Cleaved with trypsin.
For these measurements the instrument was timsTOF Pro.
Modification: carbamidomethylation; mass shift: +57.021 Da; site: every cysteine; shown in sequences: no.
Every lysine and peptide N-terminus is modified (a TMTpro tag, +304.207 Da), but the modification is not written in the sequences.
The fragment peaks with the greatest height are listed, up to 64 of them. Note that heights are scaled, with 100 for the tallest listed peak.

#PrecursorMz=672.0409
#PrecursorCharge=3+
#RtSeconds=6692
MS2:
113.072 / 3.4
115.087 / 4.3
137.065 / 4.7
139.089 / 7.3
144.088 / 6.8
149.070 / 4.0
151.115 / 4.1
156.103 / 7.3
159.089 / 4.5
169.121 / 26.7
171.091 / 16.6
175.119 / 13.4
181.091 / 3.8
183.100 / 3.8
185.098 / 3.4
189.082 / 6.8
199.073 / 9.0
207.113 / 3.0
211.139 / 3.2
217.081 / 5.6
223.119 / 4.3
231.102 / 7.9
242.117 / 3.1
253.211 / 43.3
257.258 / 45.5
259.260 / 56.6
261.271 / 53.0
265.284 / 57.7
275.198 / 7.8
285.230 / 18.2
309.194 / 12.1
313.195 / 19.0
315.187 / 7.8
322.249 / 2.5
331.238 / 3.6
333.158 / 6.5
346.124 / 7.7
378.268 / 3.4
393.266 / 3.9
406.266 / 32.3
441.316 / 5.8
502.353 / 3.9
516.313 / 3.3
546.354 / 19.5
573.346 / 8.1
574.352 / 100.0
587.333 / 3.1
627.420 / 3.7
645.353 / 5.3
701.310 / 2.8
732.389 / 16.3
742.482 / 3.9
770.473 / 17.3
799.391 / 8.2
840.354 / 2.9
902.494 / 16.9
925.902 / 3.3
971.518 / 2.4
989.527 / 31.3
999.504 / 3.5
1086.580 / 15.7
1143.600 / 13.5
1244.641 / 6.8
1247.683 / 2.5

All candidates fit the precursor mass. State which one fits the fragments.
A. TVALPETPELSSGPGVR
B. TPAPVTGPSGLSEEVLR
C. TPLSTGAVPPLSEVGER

Result: B, TPAPVTGPSGLSEEVLR. Matched b and y ions: 2 for A, 12 for B and 2 for C.

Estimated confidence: 99%
Fragment matches: 175.119 -> y1 | 346.124 -> internal-SEE | 378.268 -> a1 | 406.266 -> b1 | 516.313 -> y4 | 546.354 -> a3 | 574.352 -> b3 | 645.353 -> y5 | 732.389 -> y6 | 742.482 -> a5 | 770.473 -> b5 | 902.494 -> y8 | 971.518 -> y9-H2O | 989.527 -> y9 | 1086.580 -> y10 | 1143.600 -> y11 | 1244.641 -> y12